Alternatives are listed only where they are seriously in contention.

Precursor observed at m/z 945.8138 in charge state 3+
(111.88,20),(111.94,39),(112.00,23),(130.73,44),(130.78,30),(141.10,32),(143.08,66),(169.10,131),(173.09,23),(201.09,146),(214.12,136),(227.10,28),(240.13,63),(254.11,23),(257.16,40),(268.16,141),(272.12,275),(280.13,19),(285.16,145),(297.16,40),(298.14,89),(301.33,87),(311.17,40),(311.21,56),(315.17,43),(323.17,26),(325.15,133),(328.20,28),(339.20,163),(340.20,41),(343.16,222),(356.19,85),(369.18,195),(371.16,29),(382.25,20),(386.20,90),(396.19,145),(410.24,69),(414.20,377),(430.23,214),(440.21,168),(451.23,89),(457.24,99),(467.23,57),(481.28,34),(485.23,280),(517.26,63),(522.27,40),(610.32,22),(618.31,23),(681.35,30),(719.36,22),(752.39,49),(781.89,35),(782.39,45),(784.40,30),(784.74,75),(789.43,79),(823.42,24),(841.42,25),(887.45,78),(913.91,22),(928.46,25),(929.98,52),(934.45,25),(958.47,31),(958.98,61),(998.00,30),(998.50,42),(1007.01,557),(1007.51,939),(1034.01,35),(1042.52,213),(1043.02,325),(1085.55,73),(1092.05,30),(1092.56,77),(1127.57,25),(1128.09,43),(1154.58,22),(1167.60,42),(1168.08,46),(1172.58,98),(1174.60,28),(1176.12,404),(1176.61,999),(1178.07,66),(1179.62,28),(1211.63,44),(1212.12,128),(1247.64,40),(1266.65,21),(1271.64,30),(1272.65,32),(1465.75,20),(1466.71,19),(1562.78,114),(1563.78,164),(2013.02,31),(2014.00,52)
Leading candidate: AEAAAAPAVAPGPAQPGHVSPTPATTSPGEK
Assignment confidence: confident, 99%
PTMs: none
Formula: C123H195N35O42
Monoisotopic mass: 2834.4199 Da
Observed mass: 2834.420 Da
Stretches of unproven order: A1-E2, P13-Q15, P16-H18, P21-T22, P23-A24, P28-K31
Annotated peaks:
430.23	y4
517.26	y5
618.31	y6
719.36	y7
887.45	y9
1085.55	y11
1172.58	y12
1271.64	y13
1562.78	y16
781.89	y16^2
929.98	y19^2
958.47	y20^2
2013.02	y21
1007.01	y21^2
1042.52	y22^2
1092.05	y23^2
1127.57	y24^2
1211.63	y26^2
201.09	b2
272.12	b3
343.16	b4
414.20	b5
485.23	b6
752.39	b9
315.17	y3-H2O
1154.58	y12-H2O
998.00	y21-H2O^2
998.50	y21-NH3^2
1034.01	y22-NH3^2
1167.60	y25-NH3^2
254.11	b3-H2O
325.15	b4-H2O
396.19	b5-H2O
467.23	b6-H2O
173.09	a2
386.20	a5
457.24	a6
141.10	int. AP-CO
143.08	int. AA
169.10	int. AP
214.12	int. AAA
240.13	int. AAP
268.16	int. PAV
285.16	int. AAAA
297.16	int. PAQ
311.17	int. AAAP
323.17	int. APGP
339.20	int. APAV
371.16	int. SPGE
451.23	int. PGPAQ
782.39	y16^2 isotope
958.98	y20^2 isotope
1007.51	y21^2 isotope
1043.02	y22^2 isotope
1092.56	y23^2 isotope
1272.65	y13 isotope
1563.78	y16 isotope

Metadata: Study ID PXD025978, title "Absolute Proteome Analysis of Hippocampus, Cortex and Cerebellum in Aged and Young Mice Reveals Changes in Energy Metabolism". The biological source of the sample is Mus musculus. Sample conditions: strain: C57BL/10J; extract: SDS lysate, MED FASP LysC and trypsin digest. The digest was prepared with trypsin. Spectra were recorded on Q Exactive HF using HCD fragmentation.